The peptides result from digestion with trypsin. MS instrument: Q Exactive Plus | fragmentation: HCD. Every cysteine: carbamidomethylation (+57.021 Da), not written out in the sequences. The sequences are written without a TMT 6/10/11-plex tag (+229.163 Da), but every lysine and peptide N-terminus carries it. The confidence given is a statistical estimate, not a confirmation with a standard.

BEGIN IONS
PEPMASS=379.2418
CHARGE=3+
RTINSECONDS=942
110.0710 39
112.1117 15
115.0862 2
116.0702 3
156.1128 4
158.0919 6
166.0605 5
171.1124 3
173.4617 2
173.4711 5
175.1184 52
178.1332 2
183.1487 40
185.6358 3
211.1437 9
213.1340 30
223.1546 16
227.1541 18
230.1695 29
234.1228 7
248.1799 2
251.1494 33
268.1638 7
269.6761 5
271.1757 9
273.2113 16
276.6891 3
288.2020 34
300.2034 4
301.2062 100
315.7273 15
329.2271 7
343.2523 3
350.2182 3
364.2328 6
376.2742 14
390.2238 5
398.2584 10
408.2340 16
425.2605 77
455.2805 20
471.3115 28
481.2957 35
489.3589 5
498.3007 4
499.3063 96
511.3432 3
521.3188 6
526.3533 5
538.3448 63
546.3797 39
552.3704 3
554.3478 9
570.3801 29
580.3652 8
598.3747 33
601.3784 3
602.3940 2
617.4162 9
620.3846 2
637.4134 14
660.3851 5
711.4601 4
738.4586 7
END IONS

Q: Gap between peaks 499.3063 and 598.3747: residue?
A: The distance between the peaks is 99.0684, which fits the residue mass of valine (V), 99.0684.

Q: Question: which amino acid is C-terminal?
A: The residue is arginine (R).

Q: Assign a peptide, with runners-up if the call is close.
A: APTVLHLR - 0.99

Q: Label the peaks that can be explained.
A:
- 301.2062: b1
- 499.3063: b3
- 425.2605: y3
- 538.3448: y4
- 175.1184: y1
- 110.0710: H immonium
- 288.2020: y2
- 598.3747: b4
- 251.1494: internal-LH
- 213.1340: y3++
- 570.3801: a4
- 230.1695: whole tag
- 471.3115: a3
- 223.1546: internal-LH-CO
- 273.2113: a1
- 408.2340: y3-NH3
- 637.4134: y5
- 398.2584: b2
- 271.1757: y2-NH3
- 580.3652: b4-H2O
- 738.4586: y6
- 158.0919: y1-NH3
- 364.2328: internal-LHL
- 521.3188: y4-NH3
- 269.6761: y4++
- 711.4601: b5
- 350.2182: internal-VLH
- 620.3846: y5-NH3

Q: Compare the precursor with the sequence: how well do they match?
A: The calculated m/z equals 379.2431; accordingly, the error equals -3.6 ppm.

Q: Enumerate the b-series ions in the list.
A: b1, b2, b3, b4 and b5.